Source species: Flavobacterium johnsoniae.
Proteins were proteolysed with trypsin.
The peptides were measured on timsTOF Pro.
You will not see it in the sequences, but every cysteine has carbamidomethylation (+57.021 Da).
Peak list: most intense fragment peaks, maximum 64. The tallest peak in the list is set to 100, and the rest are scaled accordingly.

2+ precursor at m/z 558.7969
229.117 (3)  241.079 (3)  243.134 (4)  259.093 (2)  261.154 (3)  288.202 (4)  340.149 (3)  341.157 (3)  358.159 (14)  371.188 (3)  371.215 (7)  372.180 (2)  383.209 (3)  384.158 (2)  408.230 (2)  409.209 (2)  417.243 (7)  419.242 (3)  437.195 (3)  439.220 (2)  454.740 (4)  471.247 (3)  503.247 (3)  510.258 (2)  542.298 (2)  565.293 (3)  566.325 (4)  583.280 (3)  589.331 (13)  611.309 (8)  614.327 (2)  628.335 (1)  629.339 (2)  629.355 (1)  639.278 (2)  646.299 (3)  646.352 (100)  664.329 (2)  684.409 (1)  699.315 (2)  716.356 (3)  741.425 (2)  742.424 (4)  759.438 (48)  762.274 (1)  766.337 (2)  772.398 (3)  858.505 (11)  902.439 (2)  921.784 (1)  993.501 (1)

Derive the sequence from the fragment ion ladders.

With a charge of 2+, the precursor at m/z 558.7969 amounts to 1115.579 Da as a neutral molecule.

y ladder, read from the C-terminal end, beginning with water plus a proton (19.018):
y2 288.202: +269.184 = a gap that fits L/I + R (order open)
y3 417.243: +129.041 = E
y5 589.331: +172.088 = a gap that fits A + T (order open)
y6 646.352: +57.021 = G
y7 759.438: +113.086 = L/I
y8 858.505: +99.067 = V
What remains between the final y ion and the whole peptide (MH+)? 258.08 = perhaps E + E

Start at 1.007 (a proton) and follow the b series from the N-terminus:
b2 259.093: +258.086 = perhaps E + E
b3 358.159: +99.066 = V
b4 471.247: +113.088 = L/I

So far the sequence reads [gap 258.086]VLG[gap 172.088]E[gap 269.184], with masses in place of the unread parts. L stands for leucine or isoleucine, which have the same mass.

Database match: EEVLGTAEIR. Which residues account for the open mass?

258.086 = EE (calculated 258.085)
172.088 = TA (calculated 172.085)
269.184 = IR (calculated 269.185)
The whole peptide comes to 1115.582 Da, against 1115.579 measured.

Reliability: confident
Peak labels:
646.352 → y6
759.438 → y7
358.159 → b3
589.331 → y5
858.505 → y8
611.309 → b6-18
371.215 → y7-18^2
417.243 → y3
288.202 → y2
243.134 → internal EI
340.149 → b3-18
471.247 → b4
241.079 → b2-18
229.117 → internal EV
259.093 → b2
741.425 → y7-18
510.258 → b5-18
628.335 → y6-18